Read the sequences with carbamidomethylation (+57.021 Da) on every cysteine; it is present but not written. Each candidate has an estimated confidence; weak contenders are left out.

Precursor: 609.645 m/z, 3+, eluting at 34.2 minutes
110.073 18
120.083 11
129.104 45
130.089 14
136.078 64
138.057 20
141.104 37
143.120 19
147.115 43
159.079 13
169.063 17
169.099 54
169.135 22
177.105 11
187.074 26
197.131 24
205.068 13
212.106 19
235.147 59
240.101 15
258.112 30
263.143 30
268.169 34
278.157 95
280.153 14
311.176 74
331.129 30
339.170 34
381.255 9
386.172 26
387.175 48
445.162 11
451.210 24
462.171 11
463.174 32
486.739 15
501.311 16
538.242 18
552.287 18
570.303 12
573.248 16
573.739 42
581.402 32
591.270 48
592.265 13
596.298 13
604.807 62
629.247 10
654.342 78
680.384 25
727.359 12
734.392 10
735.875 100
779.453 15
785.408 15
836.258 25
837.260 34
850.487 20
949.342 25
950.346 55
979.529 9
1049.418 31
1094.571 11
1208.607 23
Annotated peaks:
- y1 +K, 147.115
- y4 +QNY, 552.287
- y5 +K, 680.384
- y6 +V, 779.453
- y7 +A, 850.487
- y8 +E, 979.529
- y9 +D, 1094.571
- y10 +N, 1208.607
- y10 2+, 604.807
- y11 2+ +V, 654.342
- y12 2+ +Y, 735.875
- y13 2+ +V, 785.408
- b2 +EG, 187.074
- b3 +A, 258.112
- y1-H2O, 129.104
- y1-NH3, 130.089
- y10-NH3 2+, 596.298
- y12-NH3 2+, 727.359
- b2-H2O, 169.063
- b3-H2O, 240.101
- b4-H2O, 339.170
- a2, 159.079
- immonium Y, 136.078
Candidate peptides:
  EGAVYVNDEAVKQNYK 0.99
Chemical formula: C80H123N21O28 | Calculated monoisotopic mass: 1825.8846 Da | Backbone bonds with an ion: 12 of 15 | Neutral mass: 1825.913 Da

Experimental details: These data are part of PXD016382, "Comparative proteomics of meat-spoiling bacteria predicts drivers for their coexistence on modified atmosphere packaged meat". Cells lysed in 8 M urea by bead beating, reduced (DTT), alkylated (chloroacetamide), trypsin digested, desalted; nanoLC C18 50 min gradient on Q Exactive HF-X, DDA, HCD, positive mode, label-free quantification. Recorded for this sample: material: bacterial cells; medium: meat simulation medium; time: exponential growth phase. Digested with trypsin. The instrument was Q Exactive HF-X, and the fragmentation method was HCD.